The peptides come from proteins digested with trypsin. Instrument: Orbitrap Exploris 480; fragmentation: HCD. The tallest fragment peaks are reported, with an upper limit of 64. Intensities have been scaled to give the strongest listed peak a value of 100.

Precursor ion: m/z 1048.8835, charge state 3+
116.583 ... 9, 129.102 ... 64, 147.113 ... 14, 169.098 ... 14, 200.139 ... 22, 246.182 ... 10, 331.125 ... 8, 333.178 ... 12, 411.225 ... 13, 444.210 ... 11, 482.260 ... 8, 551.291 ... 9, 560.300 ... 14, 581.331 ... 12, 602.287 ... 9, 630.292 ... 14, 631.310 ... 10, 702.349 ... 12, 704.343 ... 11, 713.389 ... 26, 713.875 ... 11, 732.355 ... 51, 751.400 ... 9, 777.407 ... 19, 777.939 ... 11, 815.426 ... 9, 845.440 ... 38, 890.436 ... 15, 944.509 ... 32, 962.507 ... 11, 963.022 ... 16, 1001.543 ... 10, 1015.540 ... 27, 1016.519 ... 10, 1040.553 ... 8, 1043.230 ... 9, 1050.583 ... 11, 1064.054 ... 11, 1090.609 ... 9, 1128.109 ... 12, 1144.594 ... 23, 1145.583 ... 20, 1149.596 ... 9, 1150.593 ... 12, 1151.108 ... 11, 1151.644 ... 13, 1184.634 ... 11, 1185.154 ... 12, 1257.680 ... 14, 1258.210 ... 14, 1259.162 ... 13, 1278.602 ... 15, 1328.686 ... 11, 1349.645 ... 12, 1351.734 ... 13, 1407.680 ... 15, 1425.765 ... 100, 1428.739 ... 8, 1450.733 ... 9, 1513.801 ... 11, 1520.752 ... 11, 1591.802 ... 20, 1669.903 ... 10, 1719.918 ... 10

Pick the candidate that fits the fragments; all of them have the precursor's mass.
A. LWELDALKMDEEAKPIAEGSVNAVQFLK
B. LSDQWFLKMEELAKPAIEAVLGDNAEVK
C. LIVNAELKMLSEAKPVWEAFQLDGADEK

Candidate B.

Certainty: confident
Annotated peaks:
m/z 147.113: y1
m/z 246.182: y2
m/z 560.300: y5
m/z 732.355: y7
m/z 845.440: y8
m/z 944.509: y9
m/z 1015.540: y10
m/z 1144.594: y11
m/z 1257.680: y12
m/z 1328.686: y13
m/z 1425.765: y14
m/z 713.389: y14++
m/z 1064.054: y20++
m/z 1128.109: y21++
m/z 1184.634: y22++
m/z 444.210: b4
m/z 630.292: b5
m/z 890.436: b7
m/z 1149.596: b9
m/z 1278.602: b10
m/z 1407.680: b11
m/z 704.343: b11++
m/z 1520.752: b12
m/z 1591.802: b13
m/z 1150.593: b20++
m/z 129.102: y1-H2O
m/z 631.310: b10-NH3++
m/z 169.098: PA internal
m/z 200.139: AK internal
m/z 331.125: SDQ internal
m/z 411.225: PAIE internal
m/z 482.260: PAIEA internal
m/z 581.331: PAIEAV internal